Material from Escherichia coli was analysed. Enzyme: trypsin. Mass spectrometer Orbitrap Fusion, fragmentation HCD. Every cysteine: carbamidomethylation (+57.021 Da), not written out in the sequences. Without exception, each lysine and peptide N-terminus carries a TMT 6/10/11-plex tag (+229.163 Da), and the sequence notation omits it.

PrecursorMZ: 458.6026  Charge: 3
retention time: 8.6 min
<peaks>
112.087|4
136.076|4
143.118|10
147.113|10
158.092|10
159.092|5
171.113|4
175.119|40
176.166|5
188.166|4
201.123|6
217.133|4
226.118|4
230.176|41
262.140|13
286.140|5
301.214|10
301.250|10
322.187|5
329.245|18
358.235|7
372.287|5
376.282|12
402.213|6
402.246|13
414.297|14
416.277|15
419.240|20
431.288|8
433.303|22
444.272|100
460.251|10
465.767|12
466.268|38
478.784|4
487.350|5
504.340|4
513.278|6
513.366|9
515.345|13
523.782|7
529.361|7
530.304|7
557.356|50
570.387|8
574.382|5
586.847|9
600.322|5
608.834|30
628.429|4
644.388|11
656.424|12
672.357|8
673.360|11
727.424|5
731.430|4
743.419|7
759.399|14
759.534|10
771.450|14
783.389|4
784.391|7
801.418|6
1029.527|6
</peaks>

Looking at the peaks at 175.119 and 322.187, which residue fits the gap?
Gap: 147.068 | Match: phenylalanine (F) | Residue mass: 147.068

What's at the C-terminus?
Arginine (R)

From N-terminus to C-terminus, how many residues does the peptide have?
9 amino acid residues.

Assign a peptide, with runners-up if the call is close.
VDLQNRPFR
Conf.: 0.99

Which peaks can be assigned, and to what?
175.119: y1 | 322.187: y2 | 419.240: y3 | 465.767: y7²⁺ | 158.092: y1-NH3 | 402.213: y3-NH3 | 672.357: y5-NH3 | 112.087: immonium R-NH3